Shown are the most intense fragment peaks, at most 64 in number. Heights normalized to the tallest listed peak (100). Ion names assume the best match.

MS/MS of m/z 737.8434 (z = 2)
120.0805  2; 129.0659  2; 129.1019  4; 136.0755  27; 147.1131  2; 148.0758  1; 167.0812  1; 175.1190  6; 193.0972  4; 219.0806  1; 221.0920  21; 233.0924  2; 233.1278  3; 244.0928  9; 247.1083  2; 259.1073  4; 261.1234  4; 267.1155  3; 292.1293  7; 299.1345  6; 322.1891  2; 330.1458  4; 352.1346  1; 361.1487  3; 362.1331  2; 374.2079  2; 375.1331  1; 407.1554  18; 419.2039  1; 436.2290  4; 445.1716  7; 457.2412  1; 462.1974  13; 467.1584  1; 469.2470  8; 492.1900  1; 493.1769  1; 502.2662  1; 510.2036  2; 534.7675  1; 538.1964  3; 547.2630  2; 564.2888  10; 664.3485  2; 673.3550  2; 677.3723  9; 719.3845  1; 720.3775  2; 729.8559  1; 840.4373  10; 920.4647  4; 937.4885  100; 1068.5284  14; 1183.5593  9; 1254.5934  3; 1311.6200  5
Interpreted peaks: y(1) 175.12 | y(2) 322.19 | y(3) 436.23 | y(4) 564.29 | y(5) 677.37 | y(6) 840.44 | y(7) 937.49 | y(7)^2 469.25 | y(8) 1068.53 | y(8)^2 534.77 | y(9) 1183.56 | y(10) 1254.59 | y(11) 1311.62 | b(2) 221.09 | b(3) 292.13 | b(4) 407.16 | b(5) 538.20 | y(3)-NH3 419.20 | y(4)-NH3 547.26 | y(7)-NH3 920.46 | a(2) 193.10 | a(5) 510.20 | internal GA 129.07 | internal PY-CO 233.13 | internal GAD 244.09 | internal PY 261.12 | internal PYI 374.21 | internal GADM 375.13 | internal PYIQ 502.27 | imm F 120.08 | imm Y 136.08
Possible sequences:
1. YGADMPYIQNFR (confidence 0.99)
Modifications: none; Formula: C67H95N17O19S; Theoretical neutral mass: 1473.6711 Da; Error: +0.8 ppm; Matched intensity: 81%; Cleavages seen: 11 of 11; Source protein: Vitellogenin domain-containing protein (apobb.1, A0A8C4GX89); Protein's organism: Dicentrarchus labrax; Neutral mass: 1473.672 Da; Residues the ladder does not order: none

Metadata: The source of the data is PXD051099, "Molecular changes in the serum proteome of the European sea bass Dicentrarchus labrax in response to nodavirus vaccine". Material from Dicentrarchus labrax was analysed. Recorded for this sample: material: blood serum. Cleavage enzyme: trypsin. Spectra were acquired on Orbitrap Exploris 480.